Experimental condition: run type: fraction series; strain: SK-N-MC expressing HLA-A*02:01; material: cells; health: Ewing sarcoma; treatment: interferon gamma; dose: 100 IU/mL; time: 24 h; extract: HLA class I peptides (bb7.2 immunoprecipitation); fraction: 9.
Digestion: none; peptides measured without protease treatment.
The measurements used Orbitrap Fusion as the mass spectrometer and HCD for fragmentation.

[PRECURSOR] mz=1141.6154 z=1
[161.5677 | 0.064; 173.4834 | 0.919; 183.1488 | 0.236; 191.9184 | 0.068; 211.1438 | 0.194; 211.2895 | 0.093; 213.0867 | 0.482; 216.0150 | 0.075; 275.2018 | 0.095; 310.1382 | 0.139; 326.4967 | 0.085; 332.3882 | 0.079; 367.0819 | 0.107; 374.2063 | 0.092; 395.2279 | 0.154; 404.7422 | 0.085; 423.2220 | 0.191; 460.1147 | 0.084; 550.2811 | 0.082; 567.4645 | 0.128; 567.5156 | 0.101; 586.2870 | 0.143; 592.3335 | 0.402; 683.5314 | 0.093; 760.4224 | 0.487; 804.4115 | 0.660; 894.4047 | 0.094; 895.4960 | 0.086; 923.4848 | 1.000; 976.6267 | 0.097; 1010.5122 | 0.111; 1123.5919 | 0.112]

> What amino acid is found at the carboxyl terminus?
That is leucine or isoleucine (L/I).

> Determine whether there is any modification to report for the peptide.
Reportable modification: yes; cyclisation to pyroglutamate on the N-terminus.

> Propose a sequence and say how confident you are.
[-17.0265]-QLLPDPLYSL (0.98)

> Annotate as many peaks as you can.
183.1488 -> int LP-CO | 211.1438 -> int LP | 213.0867 -> int PD | 310.1382 -> int PDP | 374.2063 -> int PLY | 423.2220 -> int LPDP | 550.2811 -> b(5) | 586.2870 -> int PDPLY | 592.3335 -> y(5) | 760.4224 -> b(7) | 804.4115 -> y(7) | 895.4960 -> a(8) | 923.4848 -> b(8) | 1010.5122 -> b(9) | 1123.5919 -> parent-H2O

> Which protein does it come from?
Nuclear pore complex protein Nup155 (NUP155, O75694), residues 199 to 208.

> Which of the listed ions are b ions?
b5, b7, b8 and b9.

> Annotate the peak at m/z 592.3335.
m/z: 592.3335 | Ion: y(5) | Description: the last 5 residues (PLYSL), charge 1+